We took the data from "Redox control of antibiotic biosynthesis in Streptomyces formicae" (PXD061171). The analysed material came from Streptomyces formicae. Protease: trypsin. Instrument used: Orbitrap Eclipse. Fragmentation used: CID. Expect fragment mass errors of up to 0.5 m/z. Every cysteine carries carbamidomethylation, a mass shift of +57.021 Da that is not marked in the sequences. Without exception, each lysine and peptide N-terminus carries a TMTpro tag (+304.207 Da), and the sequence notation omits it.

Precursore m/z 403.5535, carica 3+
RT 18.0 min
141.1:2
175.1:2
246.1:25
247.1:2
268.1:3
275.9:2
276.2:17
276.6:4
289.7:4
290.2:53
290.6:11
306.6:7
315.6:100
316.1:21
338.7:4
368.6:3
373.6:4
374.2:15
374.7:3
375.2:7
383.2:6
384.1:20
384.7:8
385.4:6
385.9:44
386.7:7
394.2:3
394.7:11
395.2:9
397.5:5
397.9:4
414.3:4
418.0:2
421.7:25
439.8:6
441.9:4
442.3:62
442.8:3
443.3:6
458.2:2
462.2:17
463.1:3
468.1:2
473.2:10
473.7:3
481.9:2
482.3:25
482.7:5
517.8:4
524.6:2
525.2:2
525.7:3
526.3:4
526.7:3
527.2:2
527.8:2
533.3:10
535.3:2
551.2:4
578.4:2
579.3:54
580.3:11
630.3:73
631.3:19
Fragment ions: {"y1": 175.1, "y2": 246.1, "y4": 462.2, "y5": 533.3, "y6": 630.3, "y6 2+": 315.6, "y7 2+": 384.1, "b1": 442.3, "b2": 579.3, "b2 2+": 290.2, "b4 2+": 374.2, "b6 2+": 482.3, "b7 2+": 517.8, "b6-H2O 2+": 473.2, "a1": 414.3, "y4 M+1": 463.1, "b2 M+1": 580.3, "y6 M+1": 631.3}
Rank 1: HHPASEAR
Assignment confidence: 99%
Formula: C45[13C]7H82N16[15N]2O15 | Monoisotopic mass: 1207.6383 Da | Precursor error: +0.3 ppm | Cleavages seen: 6 of 7 | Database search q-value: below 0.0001